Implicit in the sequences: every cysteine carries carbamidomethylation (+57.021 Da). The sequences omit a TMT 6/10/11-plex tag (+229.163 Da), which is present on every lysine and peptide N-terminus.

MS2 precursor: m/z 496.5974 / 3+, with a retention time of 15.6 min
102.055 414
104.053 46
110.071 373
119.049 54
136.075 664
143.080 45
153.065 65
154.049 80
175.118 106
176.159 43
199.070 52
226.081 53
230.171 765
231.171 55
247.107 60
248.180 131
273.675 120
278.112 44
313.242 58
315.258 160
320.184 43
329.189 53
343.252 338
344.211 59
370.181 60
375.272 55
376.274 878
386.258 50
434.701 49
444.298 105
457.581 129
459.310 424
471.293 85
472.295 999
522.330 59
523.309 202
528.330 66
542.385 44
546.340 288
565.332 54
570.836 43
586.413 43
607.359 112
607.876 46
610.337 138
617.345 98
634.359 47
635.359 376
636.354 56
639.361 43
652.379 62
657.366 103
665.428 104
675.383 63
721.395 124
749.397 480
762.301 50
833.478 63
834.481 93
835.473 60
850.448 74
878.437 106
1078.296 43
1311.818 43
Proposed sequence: IEYNESM[Oxidation]K
Match confidence: 0.99
Mass error: -2.7 ppm
Explained intensity: 68%
Bond coverage: 7 of 7
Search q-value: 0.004
Measured neutral mass: 1486.770 Da
Fragment matches:
102.055 414 Imm-E
104.053 46 Imm-M
110.071 373 ?
119.049 54 ?
136.075 664 Imm-Y
143.080 45 ?
153.065 65 ?
154.049 80 ?
175.118 106 ?
176.159 43 ?
199.070 52 ?
226.081 53 ?
230.171 765 intact tag
231.171 55 ?
247.107 60 ?
248.180 131 ?
273.675 120 ?
278.112 44 int YN
313.242 58 ?
315.258 160 a1
320.184 43 ?
329.189 53 ?
343.252 338 b1
344.211 59 ?
370.181 60 ?
375.272 55 ?
376.274 878 y1
386.258 50 ?
434.701 49 ?
444.298 105 a2
457.581 129 ?
459.310 424 y2-CH4SO
471.293 85 ?
472.295 999 b2
522.330 59 ?
523.309 202 y2
528.330 66 ?
542.385 44 ?
546.340 288 y3-CH4SO
565.332 54 ?
570.836 43 ?
586.413 43 ?
607.359 112 a3
607.876 46 ?
610.337 138 y3
617.345 98 b3-H2O
634.359 47 ?
635.359 376 b3
636.354 56 ?
639.361 43 ?
652.379 62 ?
657.366 103 ?
665.428 104 ?
675.383 63 y4-CH4SO
721.395 124 ?
749.397 480 b4
762.301 50 ?
833.478 63 ?
834.481 93 ?
835.473 60 ?
850.448 74 a5
878.437 106 b5
1078.296 43 ?
1311.818 43 ?

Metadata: Species sampled: Gallus gallus. Recorded for this sample: strain: specific-pathogen-free chicken; material: bursa of Fabricius; fraction: 8. Cleavage enzyme: trypsin. For these measurements the instrument was Q Exactive Plus and fragmentation was done by HCD.